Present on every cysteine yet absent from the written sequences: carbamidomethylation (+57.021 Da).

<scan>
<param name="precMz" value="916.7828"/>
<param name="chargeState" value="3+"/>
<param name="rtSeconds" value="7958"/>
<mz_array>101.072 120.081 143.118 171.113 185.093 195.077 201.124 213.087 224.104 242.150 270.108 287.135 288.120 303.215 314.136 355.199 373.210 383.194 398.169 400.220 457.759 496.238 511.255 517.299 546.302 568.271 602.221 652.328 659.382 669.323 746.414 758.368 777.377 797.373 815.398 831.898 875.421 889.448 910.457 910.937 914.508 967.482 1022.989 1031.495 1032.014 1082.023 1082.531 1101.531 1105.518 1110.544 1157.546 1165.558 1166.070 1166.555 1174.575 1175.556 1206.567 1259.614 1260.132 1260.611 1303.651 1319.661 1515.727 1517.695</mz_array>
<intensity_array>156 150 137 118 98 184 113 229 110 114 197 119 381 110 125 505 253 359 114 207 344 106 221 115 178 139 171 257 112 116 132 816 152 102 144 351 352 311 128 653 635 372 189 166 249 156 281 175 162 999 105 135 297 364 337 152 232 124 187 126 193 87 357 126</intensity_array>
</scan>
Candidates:
- ETGLQGTQLASFPDTCQPASLNERK [99%]
Modified residues: only the fixed ones | Calculated monoisotopic mass: 2747.3185 Da | Precursor mass error: +2.9 ppm | Protein match: Protein prune homolog 2 (PRUNE2, Q8WUY3) | Organism: Homo sapiens
Annotation:
101.072 imm Q
120.081 imm F
143.118 internal GL-CO
171.113 internal GL
201.124 internal SL
213.087 b2-H2O
242.150 internal LQ
270.108 b3-H2O
287.135 internal QGT
288.120 b3
303.215 y2
314.136 internal PDT
383.194 b4-H2O
400.220 internal TGLQ
457.759 y8^2+
511.255 b5-H2O
546.302 y4
568.271 b6-H2O
652.328 y11^2+
659.382 y5
669.323 b7-H2O
746.414 y6
758.368 y13^2+
815.398 b8
831.898 y14^2+
875.421 y15^2+
910.457 b9-H2O
910.937 y16^2+
914.508 y8
967.482 y17^2+
1022.989 y18-NH3^2+
1082.023 y19^2+
1082.531 y19^2+ iso1
1101.531 y20-H2O^2+
1110.544 y20^2+
1165.558 y21-H2O^2+
1166.070 y21-NH3^2+
1174.575 y21^2+
1259.614 y23^2+
1303.651 y11
1515.727 y13

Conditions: Species of origin: Homo sapiens. Experimental condition: material: colorectal tissue, microdissected cells (FFPE); clinical group: adenoma. Digest: trypsin. Note that fragmentation was by HCD.